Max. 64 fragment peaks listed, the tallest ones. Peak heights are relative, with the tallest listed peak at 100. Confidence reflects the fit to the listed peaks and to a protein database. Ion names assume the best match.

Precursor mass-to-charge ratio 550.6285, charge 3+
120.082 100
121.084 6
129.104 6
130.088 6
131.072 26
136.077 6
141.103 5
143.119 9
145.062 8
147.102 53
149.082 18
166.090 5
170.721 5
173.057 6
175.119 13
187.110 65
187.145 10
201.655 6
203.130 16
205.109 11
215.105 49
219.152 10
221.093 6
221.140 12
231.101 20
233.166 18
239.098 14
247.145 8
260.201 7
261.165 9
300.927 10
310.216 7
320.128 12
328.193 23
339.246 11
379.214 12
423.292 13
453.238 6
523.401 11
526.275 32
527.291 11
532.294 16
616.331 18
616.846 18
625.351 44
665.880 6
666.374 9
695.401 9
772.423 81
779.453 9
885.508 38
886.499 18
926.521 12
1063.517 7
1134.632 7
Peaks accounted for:
260.201  y2
666.374  y5
779.453  y6
926.521  y7
532.294  y8^2+
1134.632  y9
616.331  y10^2+
665.880  y11^2+
173.057  b2
320.128  b3
129.104  y1-H2O
130.088  y1-NH3
145.062  a2
120.082  imm(F)
136.077  imm(Y)
121.084  imm(F) iso1
Top candidate: DGFVPAHFLGWYLK (98%)
Mods: none | Formula: C83H112N18O18 | Calculated monoisotopic mass: 1648.8402 Da | Explained intensity: 24% | Backbone bonds with an ion: 9 of 13 | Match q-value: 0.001 | Neutral mass: 1648.864 Da | Order not shown by the fragments: D1-G2, G10-Y12, L13-K14

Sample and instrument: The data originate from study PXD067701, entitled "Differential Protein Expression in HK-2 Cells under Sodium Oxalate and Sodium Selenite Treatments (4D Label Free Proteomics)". Derived from Homo sapiens. Proteins were subjected to digestion with trypsin. Spectra were acquired by HCD fragmentation; the instrument was Q Exactive.